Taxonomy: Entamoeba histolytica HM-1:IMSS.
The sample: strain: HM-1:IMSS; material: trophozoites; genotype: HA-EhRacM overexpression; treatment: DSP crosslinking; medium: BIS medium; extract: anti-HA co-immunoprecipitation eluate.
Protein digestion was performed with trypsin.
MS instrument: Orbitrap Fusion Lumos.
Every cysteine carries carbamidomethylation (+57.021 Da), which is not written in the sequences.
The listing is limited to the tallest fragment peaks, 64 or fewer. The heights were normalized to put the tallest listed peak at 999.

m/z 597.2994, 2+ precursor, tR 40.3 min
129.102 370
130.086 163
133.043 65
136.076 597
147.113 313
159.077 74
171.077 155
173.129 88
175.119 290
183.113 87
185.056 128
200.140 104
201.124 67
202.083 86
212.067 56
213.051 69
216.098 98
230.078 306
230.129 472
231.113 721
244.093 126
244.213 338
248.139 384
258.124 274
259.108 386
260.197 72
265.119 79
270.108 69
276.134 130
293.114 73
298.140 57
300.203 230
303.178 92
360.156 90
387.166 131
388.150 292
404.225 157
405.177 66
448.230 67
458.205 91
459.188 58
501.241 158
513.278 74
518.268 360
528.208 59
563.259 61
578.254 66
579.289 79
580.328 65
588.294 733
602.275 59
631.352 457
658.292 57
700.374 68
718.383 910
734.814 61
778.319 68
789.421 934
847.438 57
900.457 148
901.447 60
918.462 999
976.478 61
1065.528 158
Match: QFEASLNTQR, 0.99
Modified residues: none | Formula: C50H80N16O18 | Error: +0.5 ppm | Matched intensity: 58% | Species: Entamoeba histolytica | Observed mass: 1192.584 Da
Assignments: 175.119 = y1 +R, 303.178 = y2 +Q, 404.225 = y3 +T, 518.268 = y4 +N, 631.352 = y5 +L, 718.383 = y6 +S, 789.421 = y7 +A, 918.462 = y8 +E, 1065.528 = y9 +F, 276.134 = b2 +QF, 405.177 = b3 +E, 501.241 = y4-NH3, 700.374 = y6-H2O, 900.457 = y8-H2O, 258.124 = b2-H2O, 259.108 = b2-NH3, 387.166 = b3-H2O, 388.150 = b3-NH3, 458.205 = b4-H2O, 459.188 = b4-NH3, 248.139 = a2, 588.294 = parent-H2O++, 159.077 = int. AS, 173.129 = int. SL-CO, 183.113 = int. SL-H2O, 201.124 = int. SL, 216.098 = int. NT